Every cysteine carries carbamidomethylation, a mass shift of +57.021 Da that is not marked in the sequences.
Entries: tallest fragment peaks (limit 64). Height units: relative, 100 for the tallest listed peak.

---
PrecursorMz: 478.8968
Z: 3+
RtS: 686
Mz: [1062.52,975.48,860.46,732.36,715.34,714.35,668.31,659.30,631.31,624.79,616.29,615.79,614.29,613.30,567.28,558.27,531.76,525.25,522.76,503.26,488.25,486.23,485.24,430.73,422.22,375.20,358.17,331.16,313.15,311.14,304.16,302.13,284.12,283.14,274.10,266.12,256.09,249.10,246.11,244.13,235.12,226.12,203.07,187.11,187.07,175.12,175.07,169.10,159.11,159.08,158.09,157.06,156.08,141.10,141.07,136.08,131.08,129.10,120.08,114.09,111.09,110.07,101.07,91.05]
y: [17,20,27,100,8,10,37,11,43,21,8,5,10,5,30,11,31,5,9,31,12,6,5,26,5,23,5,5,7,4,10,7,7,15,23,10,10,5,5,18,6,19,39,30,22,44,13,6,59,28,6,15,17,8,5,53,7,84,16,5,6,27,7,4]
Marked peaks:
101.07,Imm-Q
131.08,internal-AS-CO
141.07,internal-AS-H2O
158.09,y1-NH3
159.08,internal-AS
159.11,a2
169.10,b2-H2O
175.07,internal-SD-CO
175.12,y1
187.07,internal-DA
187.11,b2
203.07,internal-SD
244.13,internal-DK
256.09,internal-SDA-H2O
274.10,internal-SDA
284.12,b3-H2O
302.13,b3
304.16,y2
313.15,internal-SDK-H2O
331.16,internal-SDK
358.17,y3-NH3
375.20,y3
430.73,y7²⁺
485.24,y4-H2O
486.23,y4-NH3
488.25,y8²⁺
503.26,y4
522.76,y9-H2O²⁺
531.76,y9²⁺
558.27,y10-H2O²⁺
567.28,y10²⁺
613.30,y5-H2O
614.29,y5-NH3
615.79,y11-H2O²⁺
616.29,y11-NH3²⁺
624.79,y11²⁺
631.31,y5
659.30,y12-H2O²⁺
668.31,y12²⁺
714.35,y6-H2O
732.36,y6
860.46,y7
975.48,y8
1062.52,y9
Peptide matches: {"VSDASDKTQQAER": 0.99}
Precursor mass error: -4.2 ppm; Explained intensity: 73%; Residues whose order the peaks leave open: none

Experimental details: This sample is of Homo sapiens origin. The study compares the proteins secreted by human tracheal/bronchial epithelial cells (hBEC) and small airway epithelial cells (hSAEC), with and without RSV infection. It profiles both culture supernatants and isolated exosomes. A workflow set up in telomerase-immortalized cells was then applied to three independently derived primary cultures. enzyme=trypsin. Tandem mass spectra were obtained by HCD.